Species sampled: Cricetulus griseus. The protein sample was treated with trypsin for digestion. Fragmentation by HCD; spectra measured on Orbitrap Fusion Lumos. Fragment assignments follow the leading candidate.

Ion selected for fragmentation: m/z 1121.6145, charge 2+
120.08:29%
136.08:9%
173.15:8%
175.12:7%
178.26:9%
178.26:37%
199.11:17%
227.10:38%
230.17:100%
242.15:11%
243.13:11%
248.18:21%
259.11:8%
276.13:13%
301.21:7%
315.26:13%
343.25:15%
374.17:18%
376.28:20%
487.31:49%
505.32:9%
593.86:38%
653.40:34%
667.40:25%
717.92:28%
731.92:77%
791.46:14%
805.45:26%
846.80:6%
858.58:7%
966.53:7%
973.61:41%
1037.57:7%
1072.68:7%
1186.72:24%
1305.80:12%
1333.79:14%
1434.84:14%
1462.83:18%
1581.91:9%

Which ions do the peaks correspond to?
120.08 is imm(F), 199.11 is int(PE-CO), 227.10 is int(PE), 230.17 is tag ion, 242.15 is y2-H2O, 243.13 is y2-NH3, 276.13 is int(FQ), 315.26 is a1, 343.25 is b1, 374.17 is int(EFP), 593.86 is b7++, 667.40 is b8++, 731.92 is b9++, 805.45 is b10++, 858.58 is b4, 973.61 is b5, 1072.68 is b6, 1186.72 is b7, 1305.80 is a8, 1333.79 is b8, 1434.84 is a9, 1462.83 is b9

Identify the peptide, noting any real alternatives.
(tmt)-LTGK(tmt)DVNFEFPEFQL
ID confidence: secure
Runners-up: none